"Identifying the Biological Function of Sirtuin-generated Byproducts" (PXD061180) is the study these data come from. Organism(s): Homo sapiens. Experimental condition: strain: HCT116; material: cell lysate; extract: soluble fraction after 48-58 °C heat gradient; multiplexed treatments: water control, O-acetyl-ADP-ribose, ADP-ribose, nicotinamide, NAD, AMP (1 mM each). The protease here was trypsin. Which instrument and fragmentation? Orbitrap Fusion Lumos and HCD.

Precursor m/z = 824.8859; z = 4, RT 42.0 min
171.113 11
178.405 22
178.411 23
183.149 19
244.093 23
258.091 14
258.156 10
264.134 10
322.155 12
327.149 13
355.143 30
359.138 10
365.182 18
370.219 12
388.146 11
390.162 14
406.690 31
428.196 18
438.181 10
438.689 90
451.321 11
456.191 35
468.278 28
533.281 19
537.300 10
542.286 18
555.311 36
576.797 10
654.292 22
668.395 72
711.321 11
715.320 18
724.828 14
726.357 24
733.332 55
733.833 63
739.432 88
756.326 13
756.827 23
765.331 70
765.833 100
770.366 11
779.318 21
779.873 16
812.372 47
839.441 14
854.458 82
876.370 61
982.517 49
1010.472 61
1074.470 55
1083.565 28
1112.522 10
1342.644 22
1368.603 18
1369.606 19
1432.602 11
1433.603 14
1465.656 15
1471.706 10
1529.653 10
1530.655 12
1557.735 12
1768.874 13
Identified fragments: {"internal DQ": 244.093, "internal PC(+57.02)": 258.091, "y2-CH4SO": 258.156, "y2": 322.155, "internal PPC(+57.02)": 355.143, "internal PC(+57.02)T": 359.138, "internal SGDQ": 388.146, "y6^2": 390.162, "y7-CH4SO^2": 406.690, "y7^2": 438.689, "internal PPC(+57.02)T": 456.191, "b1": 468.278, "b2-H2O": 537.300, "b2": 555.311, "internal PPC(+57.02)TPT": 654.292, "b3": 668.395, "y6-CH4SO": 715.320, "y13-CH4SO^2": 733.332, "y13-CH4SO^2+i": 733.833, "b4": 739.432, "y13-H2O^2": 756.326, "y13-H2O^2+i": 756.827, "y13^2": 765.331, "y13^2+i": 765.833, "y6": 779.318, "y7-CH4SO": 812.372, "b5": 854.458, "y7": 876.370, "b6": 982.517, "y9-CH4SO": 1010.472, "y9": 1074.470, "b7": 1083.565, "b10": 1342.644, "y12-CH4SO": 1368.603, "y12-CH4SO+i": 1369.606, "y12": 1432.602, "y12+i": 1433.603, "y13-CH4SO": 1465.656, "y13": 1529.653, "y13+i": 1530.655, "b12": 1557.735}
Assignment: (+304.21)-YSLADQTSGDQSPLPPC(+57.02)TPTPPC(+57.02)AEM(+15.99)R - near certain, 99%
Modifications: a TMTpro tag on the N-terminus, carbamidomethylation on C17, carbamidomethylation on C23 and oxidation on M26
Elemental formula: C132[13C]7H219N35[15N]2O49S3
Calculated monoisotopic mass: 3295.5120 Da
Mass error: +0.8 ppm
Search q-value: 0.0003
Protein match: Tyrosine-protein phosphatase non-receptor type 11 (PTPN11, Q06124)
Position in protein: 547-573